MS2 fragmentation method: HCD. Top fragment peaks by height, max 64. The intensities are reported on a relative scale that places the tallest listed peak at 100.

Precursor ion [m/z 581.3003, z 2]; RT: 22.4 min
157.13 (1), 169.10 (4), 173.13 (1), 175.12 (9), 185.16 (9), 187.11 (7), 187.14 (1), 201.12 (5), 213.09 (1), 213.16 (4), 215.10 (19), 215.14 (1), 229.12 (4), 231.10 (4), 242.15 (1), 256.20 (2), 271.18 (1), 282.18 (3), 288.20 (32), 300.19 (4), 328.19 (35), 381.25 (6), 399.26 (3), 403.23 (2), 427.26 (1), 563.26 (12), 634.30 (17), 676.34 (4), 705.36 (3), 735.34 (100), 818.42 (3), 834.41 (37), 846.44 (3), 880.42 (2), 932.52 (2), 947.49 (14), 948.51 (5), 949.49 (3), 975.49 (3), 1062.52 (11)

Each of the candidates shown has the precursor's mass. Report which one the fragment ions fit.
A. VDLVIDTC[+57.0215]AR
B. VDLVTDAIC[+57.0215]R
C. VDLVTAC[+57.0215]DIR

Choice C (VDLVTAC[+57.0215]DIR). Tally of matched b and y ions: 8 for A, 9 for B and 12 for C.

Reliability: confident, 99%
Peak assignments:
int. VT-CO: 173.13
y1+: 175.12
int. LV-CO: 185.16
a2+: 187.11
int. VT: 201.12
int. LV: 213.16
b2+: 215.10
int. DL: 229.12
y2-NH3+: 271.18
y2+: 288.20
a3+: 300.19
b3+: 328.19
a4+: 399.26
y3+: 403.23
b4+: 427.26
y4+: 563.26
y5+: 634.30
y6+: 735.34
y7+: 834.41
y8+: 947.49
y9+: 1062.52